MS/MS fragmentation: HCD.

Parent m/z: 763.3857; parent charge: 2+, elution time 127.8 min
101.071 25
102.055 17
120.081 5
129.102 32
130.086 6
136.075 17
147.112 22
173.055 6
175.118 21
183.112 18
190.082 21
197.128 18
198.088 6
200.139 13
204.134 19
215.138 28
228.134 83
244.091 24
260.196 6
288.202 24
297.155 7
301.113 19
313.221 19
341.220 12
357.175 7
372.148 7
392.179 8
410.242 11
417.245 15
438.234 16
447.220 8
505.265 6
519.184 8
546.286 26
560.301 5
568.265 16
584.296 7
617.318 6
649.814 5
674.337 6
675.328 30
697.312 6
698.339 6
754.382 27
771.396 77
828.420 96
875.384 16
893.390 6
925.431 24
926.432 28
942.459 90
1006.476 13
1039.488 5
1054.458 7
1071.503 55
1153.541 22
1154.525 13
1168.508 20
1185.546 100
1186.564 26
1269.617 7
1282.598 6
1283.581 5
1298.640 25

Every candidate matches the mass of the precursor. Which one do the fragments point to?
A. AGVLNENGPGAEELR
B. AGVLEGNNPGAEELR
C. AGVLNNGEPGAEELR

Candidate A: AGVLNENGPGAEELR.

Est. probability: 99%
Labelled peaks: 101.07: a2, 102.06: imm. E, 175.12: y1, 200.14: a3, 228.13: b3, 244.09: int. NE, 288.20: y2, 301.11: int. ENG, 313.22: a4, 341.22: b4, 357.18: int. LNE, 417.25: y3, 438.23: b5-NH3, 546.29: y4, 584.30: b6, 617.32: y5, 649.81: y12++, 674.34: y6, 698.34: b7, 754.38: precursor-H2O++, 771.40: y7, 828.42: y8, 925.43: y9-NH3, 926.43: y9-NH3 13C, 942.46: y9, 1071.50: y10, 1168.51: y11-NH3, 1185.55: y11, 1298.64: y12